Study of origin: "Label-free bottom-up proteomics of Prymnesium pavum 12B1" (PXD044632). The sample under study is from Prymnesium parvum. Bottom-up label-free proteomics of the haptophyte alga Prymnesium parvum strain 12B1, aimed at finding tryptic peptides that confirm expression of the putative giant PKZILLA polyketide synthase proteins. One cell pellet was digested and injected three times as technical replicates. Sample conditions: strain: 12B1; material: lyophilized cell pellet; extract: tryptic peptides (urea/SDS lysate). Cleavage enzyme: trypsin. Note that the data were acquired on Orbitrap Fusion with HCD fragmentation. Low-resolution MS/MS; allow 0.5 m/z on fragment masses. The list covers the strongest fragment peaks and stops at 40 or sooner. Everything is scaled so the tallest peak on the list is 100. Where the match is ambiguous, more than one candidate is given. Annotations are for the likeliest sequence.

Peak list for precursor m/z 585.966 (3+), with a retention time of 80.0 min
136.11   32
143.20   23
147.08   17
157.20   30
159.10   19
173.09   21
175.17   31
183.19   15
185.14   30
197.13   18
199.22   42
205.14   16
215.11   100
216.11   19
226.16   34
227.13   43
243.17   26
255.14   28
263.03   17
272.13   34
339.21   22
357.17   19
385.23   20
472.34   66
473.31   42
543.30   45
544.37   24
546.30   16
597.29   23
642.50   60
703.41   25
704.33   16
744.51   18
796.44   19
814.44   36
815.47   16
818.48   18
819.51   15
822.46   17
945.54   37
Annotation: 175.17 y1 +R; 272.13 y2 +P; 385.23 y3 +L; 472.34 y4 +S; 543.30 y5 +A; 703.41 y6 +C(cam); 818.48 y7 +D; 243.17 b2 +EL; 157.20 y1-H2O; 255.14 y2-NH3; 822.46 b7-NH3; 215.11 a2
Likeliest peptide: ELPKLEEVDC(cam)ASLPR
Probability: 0.99
Runners-up: none
Mods: carbamidomethylation on C10
Formula: C75H126N20O26S
Calculated mass: 1754.8873 Da
Protein: Thioredoxin domain-containing protein (AB1Y20_009091, A0AB34K0E3)
Protein's organism: Prymnesium parvum
Precursor neutral mass: 1754.876 Da
Stretches of unproven order: E1-L2, P3-V8